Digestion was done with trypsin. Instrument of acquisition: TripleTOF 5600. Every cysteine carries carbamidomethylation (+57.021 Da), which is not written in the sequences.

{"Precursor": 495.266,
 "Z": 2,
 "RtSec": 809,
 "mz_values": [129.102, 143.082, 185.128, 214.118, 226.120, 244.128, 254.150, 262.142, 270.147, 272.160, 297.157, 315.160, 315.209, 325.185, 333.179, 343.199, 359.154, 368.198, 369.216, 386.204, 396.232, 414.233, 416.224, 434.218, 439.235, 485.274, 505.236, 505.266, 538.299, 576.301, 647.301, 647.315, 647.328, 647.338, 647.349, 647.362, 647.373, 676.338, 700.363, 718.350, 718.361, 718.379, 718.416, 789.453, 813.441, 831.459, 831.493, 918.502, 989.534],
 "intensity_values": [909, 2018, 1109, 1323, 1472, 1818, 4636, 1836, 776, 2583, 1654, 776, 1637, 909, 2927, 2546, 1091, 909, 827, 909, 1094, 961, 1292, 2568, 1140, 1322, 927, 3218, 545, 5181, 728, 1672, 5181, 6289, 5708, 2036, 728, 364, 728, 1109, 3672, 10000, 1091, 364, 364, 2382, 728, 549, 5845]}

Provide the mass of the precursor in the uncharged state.
988.517 Da, i.e. (m/z − 1.00728) × 2.

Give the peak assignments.
y8 718.379
y7 647.338
p 989.534
y6 576.301
b3-H2O 254.150
y5 505.266
y3 333.179
b3 272.160
y4 434.218
b4 343.199
y9 831.459
AA internal 143.082
y2 262.142
y2-H2O 244.128
AAA internal 214.118
b6 485.274
y9^2+ 416.224
LA internal 185.128
b5-H2O 396.232
b5 414.233
y1-H2O 129.102
b4-H2O 325.185
y8-H2O 700.363
y10 918.502
b7-H2O 538.299
y9-H2O 813.441

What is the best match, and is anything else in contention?
ASLAAAATADK (prob. 99%)

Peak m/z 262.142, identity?
m/z 262.142 is y2: the last 2 residues (DK), charge 1+.

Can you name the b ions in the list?
b3, b4, b5 and b6.

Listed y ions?
y2, y3, y4, y5, y6, y7, y8, y9 and y10.

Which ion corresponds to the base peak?
That's y8 at m/z 718.379, in other words the last 8 residues (AAAATADK), charge 1+.